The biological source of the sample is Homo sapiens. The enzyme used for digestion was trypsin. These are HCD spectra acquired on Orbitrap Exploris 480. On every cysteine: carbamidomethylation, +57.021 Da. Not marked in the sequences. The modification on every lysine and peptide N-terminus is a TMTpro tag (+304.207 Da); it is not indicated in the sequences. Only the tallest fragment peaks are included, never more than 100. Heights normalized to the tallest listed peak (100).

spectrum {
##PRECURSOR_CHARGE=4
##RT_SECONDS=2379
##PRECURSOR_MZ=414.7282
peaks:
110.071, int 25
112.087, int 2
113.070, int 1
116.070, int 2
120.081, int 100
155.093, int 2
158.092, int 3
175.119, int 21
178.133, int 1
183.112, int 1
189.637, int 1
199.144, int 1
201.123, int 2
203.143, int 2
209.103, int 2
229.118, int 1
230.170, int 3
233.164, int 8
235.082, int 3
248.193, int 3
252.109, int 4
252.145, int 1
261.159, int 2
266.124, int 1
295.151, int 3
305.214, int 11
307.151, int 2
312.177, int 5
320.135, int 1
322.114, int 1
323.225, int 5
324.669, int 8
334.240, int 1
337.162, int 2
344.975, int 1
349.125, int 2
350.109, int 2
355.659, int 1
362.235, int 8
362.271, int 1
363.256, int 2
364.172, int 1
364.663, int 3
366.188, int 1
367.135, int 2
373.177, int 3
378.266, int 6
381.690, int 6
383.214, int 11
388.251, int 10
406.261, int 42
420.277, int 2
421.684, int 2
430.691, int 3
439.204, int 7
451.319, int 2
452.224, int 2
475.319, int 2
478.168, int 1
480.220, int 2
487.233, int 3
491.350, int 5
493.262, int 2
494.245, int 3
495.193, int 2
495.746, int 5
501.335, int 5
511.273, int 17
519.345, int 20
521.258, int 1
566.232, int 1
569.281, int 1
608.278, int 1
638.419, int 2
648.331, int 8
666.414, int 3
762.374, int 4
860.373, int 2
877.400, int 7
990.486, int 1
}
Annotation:
175.119,y1
312.177,y2
383.214,y3
511.273,y4
648.331,y5
324.669,y5++
762.374,y6
381.690,y6++
877.400,y7
439.204,y7++
990.486,y8
495.746,y8++
569.281,y9++
406.261,b1
519.345,b2
666.414,b3
158.092,y1-NH3
295.151,y2-NH3
366.188,y3-NH3
493.262,y4-H2O
494.245,y4-NH3
373.177,y6-NH3++
860.373,y7-NH3
430.691,y7-NH3++
487.233,y8-NH3++
501.335,b2-H2O
378.266,a1
491.350,a2
638.419,a3
201.123,internal LD-CO
209.103,internal AH
229.118,internal LD
233.164,internal LF-CO
252.109,internal NH
261.159,internal LF
266.124,internal HQ
337.162,internal HQA
367.135,internal DNH
480.220,internal LDNH
495.193,internal DNHQ
110.071,imm(H)
112.087,imm(R-NH3)
120.081,imm(F)
305.214,tag ion
Match: TLFLDNHQAHR
P(correct): 0.99
Matched intensity: 83%
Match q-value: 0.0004
Protein match: Integrin alpha-8 (ITGA8, P53708)
Residues: 556-566
Protein's organism: Homo sapiens
Neutral mass: 1654.884 Da